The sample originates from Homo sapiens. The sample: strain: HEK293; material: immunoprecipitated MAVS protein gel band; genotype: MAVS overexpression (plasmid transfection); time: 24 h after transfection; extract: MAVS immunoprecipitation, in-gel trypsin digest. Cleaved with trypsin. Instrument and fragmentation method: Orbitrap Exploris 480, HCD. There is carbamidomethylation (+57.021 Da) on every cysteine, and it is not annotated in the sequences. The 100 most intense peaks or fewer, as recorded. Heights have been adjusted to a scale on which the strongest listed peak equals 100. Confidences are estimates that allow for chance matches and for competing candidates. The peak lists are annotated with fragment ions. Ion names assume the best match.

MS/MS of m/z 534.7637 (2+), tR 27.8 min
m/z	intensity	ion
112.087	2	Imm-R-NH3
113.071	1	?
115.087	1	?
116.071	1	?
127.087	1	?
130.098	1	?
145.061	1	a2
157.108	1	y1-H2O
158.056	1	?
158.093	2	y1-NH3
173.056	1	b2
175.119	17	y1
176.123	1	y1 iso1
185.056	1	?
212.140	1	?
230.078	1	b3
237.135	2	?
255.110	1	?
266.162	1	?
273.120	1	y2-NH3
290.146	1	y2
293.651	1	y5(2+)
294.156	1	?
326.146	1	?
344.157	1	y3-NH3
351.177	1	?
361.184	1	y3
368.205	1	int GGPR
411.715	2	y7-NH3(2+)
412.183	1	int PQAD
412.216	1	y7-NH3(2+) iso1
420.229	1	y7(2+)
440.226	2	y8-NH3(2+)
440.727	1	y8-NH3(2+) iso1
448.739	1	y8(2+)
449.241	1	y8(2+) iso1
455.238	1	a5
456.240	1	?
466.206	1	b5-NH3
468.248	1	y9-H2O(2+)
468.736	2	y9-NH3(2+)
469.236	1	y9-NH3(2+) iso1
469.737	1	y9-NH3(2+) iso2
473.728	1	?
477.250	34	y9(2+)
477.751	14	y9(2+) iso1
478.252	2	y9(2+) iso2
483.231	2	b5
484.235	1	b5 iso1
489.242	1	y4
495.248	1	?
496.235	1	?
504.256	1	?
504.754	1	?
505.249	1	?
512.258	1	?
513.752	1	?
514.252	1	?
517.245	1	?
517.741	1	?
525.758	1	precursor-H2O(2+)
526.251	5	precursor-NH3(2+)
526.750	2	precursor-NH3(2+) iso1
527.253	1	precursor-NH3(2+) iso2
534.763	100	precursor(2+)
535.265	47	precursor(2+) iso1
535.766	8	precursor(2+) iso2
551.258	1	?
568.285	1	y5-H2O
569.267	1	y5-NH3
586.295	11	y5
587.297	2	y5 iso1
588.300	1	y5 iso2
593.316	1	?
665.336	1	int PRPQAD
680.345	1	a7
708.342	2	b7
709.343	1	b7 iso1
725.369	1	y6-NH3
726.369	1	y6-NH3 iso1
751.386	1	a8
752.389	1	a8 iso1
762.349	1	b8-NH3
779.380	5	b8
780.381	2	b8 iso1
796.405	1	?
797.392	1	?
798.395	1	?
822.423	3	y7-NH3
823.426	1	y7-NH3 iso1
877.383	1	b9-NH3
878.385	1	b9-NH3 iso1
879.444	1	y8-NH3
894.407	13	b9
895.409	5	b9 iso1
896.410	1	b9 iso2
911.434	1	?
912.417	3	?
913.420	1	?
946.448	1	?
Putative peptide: DGGPRPQADR [99%]
PTMs: none
Monoisotopic mass: 1067.5108 Da
Explained intensity: 93%
Cleavages seen: 8 of 9
Source protein: Mitochondrial antiviral-signaling protein (MAVS, Q7Z434)
Location: 490-499
Precursor neutral mass: 1067.513 Da